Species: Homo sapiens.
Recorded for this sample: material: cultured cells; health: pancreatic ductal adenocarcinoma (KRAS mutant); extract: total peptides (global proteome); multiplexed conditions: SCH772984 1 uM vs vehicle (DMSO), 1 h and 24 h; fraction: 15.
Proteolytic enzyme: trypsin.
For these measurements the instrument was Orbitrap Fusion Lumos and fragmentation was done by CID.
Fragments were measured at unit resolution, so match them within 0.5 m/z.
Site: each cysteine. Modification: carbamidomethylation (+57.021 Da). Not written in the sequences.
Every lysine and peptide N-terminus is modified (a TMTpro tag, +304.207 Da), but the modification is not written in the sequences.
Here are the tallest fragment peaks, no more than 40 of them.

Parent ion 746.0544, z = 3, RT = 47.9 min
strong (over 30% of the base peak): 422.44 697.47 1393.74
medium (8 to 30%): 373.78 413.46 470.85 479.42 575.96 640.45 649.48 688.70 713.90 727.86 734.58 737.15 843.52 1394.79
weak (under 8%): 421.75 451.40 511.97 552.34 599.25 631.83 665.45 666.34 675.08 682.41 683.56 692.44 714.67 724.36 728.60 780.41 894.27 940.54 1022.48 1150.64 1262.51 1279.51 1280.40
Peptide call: SSWDNQQENPPPTK
Confidence: almost certain, 99%
Also possible: none in contention
Modifications: only the fixed ones | Error: -0.1 ppm | Matched intensity: 71% | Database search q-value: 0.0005 | Order not shown by the fragments: S1-W3, T13-K14
Fragment annotation:
552.34,y2
649.48,y3
373.78,y4^2+
843.52,y5
422.44,y5^2+
665.45,b3
780.41,b4
894.27,b5
1022.48,b6
1150.64,b7
575.96,b7^2+
1279.51,b8
640.45,b8^2+
1393.74,b9
697.47,b9^2+
728.60,y4-18
940.54,y6-17
1262.51,b8-17
737.15,b10-18^2+
479.42,b2 or y6^2+
1280.40,b8 13C
1394.79,b9 13C